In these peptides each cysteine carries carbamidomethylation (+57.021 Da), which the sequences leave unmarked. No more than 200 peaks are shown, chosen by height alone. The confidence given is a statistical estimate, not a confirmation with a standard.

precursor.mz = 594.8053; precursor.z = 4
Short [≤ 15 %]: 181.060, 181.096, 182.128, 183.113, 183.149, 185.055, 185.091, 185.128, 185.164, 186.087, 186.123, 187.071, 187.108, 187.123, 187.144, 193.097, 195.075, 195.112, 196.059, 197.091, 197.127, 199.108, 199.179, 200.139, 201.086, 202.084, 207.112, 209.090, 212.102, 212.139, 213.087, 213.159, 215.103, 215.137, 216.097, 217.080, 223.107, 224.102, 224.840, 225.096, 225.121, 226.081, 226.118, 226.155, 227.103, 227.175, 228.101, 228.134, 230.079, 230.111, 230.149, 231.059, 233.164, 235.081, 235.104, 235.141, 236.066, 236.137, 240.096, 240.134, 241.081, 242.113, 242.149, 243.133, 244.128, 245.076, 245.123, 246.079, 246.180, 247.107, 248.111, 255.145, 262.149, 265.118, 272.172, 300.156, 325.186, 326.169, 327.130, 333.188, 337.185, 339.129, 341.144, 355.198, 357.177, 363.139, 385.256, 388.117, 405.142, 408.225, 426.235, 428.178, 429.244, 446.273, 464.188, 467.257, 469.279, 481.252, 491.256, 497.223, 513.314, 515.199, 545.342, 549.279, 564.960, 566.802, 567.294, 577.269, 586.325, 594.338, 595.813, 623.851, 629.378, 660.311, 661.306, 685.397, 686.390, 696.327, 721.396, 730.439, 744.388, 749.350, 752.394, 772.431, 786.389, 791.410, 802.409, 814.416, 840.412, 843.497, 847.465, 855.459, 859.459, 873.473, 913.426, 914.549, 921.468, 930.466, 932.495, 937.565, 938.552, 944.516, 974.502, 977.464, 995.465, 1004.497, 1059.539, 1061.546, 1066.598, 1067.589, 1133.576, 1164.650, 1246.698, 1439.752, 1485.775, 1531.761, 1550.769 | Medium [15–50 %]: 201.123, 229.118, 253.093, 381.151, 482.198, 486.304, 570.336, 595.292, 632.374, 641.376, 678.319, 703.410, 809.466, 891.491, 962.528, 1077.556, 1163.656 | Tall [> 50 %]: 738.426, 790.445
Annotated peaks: 272.172 is y2, 385.256 is y3, 513.314 is y4, 570.336 is y5, 641.376 is y6, 738.426 is y7, 809.466 is y8, 937.565 is y9, 469.279 is y9++, 1066.598 is y10, 1163.656 is y11, 1439.752 is y13, 253.093 is b2, 381.151 is b3, 482.198 is b4, 696.327 is b6, 255.145 is y2-NH3, 721.396 is y7-NH3, 1246.698 is y12-CH4SO, 1550.769 is y14-NH3, 235.081 is b2-H2O, 363.139 is b3-H2O, 464.188 is b4-H2O, 577.269 is b5-H2O, 678.319 is b6-H2O, 791.410 is b7-H2O, 225.096 is a2, 186.087 is int. GQ, 187.144 is int. TI-CO, 197.127 is int. TI-H2O, 199.108 is int. PE-CO, 200.139 is int. KA, 209.090 is int. PE-H2O, 215.137 is int. TI, 226.118 is int. PAG, 227.103 is int. PE, 240.134 is int. APA, 242.149 is int. IQ, 337.185 is int. PEK-H2O, 355.198 is int. PEK, 405.142 is int. QEM(+15.99), 426.235 is int. PEKA, 1164.650 is y11 M+1
Candidate sequences: {"DHQTITIQEM(+15.99)PEKAPAGQLPR": 0.99}
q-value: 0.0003
Protein: DNA replication licensing factor MCM3 (MCM3, P25205)
Location: 195-215
Protein's organism: Homo sapiens

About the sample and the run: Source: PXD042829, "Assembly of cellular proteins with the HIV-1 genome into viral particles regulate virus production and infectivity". The sample is from Homo sapiens. Sample conditions: strain: SupT1; material: Flag immunoprecipitate from cell lysate. Enzyme: trypsin. Instrument of acquisition: Q Exactive. Where isotope peaks gave a fragment's charge, it was converted to its singly charged m/z.